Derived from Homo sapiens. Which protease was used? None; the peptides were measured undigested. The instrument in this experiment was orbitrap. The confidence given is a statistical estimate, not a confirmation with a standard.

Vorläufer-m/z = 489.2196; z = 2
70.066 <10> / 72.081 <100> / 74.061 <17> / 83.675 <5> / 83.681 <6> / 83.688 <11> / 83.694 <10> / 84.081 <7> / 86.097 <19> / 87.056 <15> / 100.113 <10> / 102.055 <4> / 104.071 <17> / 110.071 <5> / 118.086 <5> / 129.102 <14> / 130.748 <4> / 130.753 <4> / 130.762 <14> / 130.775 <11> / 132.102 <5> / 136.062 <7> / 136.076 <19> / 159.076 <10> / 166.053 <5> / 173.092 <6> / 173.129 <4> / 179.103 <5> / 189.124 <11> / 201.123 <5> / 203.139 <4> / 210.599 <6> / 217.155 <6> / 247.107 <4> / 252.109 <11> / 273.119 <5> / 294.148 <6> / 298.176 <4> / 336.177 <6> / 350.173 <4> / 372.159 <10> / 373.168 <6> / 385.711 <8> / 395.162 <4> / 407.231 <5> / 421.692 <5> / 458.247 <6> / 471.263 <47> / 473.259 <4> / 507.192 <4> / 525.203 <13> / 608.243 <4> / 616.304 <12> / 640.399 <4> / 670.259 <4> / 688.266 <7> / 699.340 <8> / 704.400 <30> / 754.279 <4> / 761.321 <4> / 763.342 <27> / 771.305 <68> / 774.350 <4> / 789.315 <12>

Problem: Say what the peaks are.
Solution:
- y2, 189.124
- b2, 252.109
- b5, 525.203
- b6, 688.266
- b7, 789.315
- b7++, 395.162
- b5-H2O, 507.192
- b6-H2O, 670.259
- b7-H2O, 771.305
- a1, 87.056
- a7, 761.321
- imm. V, 72.081
- imm. T, 74.061
- imm. H, 110.071
- imm. Y, 136.076

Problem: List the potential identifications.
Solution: NHDGTYTVA [highly likely]

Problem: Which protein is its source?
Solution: Filamin-A (FLNA, P21333), residues 1599 to 1607.

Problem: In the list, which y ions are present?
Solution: y2.